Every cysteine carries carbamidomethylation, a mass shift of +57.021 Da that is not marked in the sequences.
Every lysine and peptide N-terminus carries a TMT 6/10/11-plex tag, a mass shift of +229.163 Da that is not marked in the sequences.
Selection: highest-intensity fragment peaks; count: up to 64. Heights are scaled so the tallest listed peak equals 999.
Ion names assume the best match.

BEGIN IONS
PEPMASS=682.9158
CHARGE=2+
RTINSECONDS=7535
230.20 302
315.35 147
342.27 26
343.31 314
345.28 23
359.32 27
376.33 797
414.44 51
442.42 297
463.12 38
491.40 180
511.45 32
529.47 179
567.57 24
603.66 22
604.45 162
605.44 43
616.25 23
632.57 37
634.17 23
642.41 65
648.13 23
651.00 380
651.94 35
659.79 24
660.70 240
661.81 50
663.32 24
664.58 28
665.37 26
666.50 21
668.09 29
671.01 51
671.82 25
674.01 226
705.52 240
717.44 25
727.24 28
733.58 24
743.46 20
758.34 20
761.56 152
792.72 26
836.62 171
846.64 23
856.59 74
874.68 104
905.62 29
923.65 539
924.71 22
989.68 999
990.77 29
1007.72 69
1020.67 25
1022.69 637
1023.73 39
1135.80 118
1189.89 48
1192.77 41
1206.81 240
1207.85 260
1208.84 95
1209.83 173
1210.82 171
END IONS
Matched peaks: 315.35 a1, 343.31 b1, 359.32 y1-NH3, 376.33 y1, 414.44 a2, 442.42 b2, 491.40 y2, 511.45 b3-H2O, 529.47 b3, 604.45 y3, 605.44 y3 M+1, 632.57 a4, 642.41 b4-H2O, 660.70 b4, 661.81 b4 M+1, 674.01 precursor-H2O++, 705.52 y4, 733.58 a5, 743.46 b5-H2O, 761.56 b5, 836.62 y5, 846.64 a6, 856.59 b6-H2O, 874.68 b6, 905.62 y6-H2O, 923.65 y6, 924.71 y6 M+1, 989.68 b7, 990.77 b7 M+1, 1022.69 y7, 1023.73 y7 M+1
Suggested sequence: IVSMTLDK, probability 0.99
Calculated mass: 1363.8151 Da
Intensity explained: 71%
Bond coverage: 7 of 7
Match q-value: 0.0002
Observed mass: 1363.817 Da

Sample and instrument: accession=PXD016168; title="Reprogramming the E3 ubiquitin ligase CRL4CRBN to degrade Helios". The sample is from Homo sapiens. Digestion was done with trypsin. The mass spectrometer used was Orbitrap Fusion Lumos, with CID as the fragmentation method. Expect fragment mass errors of up to 0.5 m/z.